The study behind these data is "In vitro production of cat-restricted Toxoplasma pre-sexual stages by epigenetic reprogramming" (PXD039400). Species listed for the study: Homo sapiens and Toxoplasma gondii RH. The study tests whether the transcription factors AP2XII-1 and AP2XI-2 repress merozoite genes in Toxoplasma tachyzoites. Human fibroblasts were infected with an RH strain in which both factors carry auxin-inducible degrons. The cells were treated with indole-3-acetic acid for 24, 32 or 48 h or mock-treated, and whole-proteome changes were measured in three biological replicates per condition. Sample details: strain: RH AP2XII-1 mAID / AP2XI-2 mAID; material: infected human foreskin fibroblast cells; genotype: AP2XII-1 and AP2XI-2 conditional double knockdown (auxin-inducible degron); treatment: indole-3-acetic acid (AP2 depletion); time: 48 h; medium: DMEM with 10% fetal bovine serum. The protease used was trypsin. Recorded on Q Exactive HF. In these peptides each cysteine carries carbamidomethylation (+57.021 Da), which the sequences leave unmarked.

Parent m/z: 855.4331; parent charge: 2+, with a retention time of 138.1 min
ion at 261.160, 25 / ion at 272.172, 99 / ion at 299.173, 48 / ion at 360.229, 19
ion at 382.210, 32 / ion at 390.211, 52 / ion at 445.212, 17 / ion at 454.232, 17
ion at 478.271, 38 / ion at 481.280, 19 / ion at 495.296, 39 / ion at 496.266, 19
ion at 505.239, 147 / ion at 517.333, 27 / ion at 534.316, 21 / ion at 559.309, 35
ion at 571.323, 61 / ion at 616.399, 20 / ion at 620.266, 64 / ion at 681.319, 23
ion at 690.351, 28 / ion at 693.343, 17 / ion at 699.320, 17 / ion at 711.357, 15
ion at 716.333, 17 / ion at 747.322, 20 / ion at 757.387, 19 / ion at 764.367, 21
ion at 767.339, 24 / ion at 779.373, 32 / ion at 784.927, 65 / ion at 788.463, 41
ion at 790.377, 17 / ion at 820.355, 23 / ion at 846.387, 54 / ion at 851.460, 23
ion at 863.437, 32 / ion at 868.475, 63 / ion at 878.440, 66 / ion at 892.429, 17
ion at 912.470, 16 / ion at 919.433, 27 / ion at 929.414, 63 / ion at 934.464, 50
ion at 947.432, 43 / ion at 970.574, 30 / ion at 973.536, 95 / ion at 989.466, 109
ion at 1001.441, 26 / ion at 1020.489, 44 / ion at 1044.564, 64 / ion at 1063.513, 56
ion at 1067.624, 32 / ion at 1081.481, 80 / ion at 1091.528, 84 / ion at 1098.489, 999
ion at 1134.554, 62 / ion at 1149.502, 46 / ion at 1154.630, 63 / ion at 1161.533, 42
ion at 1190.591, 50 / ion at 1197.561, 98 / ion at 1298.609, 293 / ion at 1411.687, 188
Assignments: 390.211 = y3 +SQR; 505.239 = y4 +D; 620.266 = y5 +N[Deamidated]; 767.339 = y6 +F; 1001.441 = y8 +AY; 1098.489 = y9 +P; 1197.561 = y10 +V; 1298.609 = y11 +T; 1411.687 = y12 +I; 299.173 = b3 +QAV; 495.296 = b5-H2O
Interpretation: QAVITVPAYFN[Deamidated]DSQR
Chance of being right: 99%
Precursor error: +5.6 ppm; Explained intensity: 48%; Backbone bonds with an ion: 9 of 14; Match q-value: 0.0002; Taxon: Toxoplasma gondii; Residues whose order the peaks leave open: Q1-V3, A8-Y9, S13-R15